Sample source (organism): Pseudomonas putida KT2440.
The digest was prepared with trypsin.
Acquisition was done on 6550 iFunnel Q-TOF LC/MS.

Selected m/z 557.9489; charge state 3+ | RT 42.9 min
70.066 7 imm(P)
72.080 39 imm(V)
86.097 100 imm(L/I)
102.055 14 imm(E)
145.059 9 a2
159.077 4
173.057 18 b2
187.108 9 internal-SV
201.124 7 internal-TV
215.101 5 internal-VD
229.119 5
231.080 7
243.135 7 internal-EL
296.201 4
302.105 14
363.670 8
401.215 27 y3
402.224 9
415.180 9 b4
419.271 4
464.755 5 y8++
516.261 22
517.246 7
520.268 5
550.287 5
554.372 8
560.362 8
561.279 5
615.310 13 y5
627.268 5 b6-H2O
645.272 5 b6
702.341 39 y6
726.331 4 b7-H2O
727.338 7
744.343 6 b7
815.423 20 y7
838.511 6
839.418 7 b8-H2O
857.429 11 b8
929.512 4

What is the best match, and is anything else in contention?
GDELETVILSVDPER
Confidence: confident, 99%

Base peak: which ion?
The signal at m/z 86.097 is annotated imm(L/I): the immonium ion of leucine or isoleucine.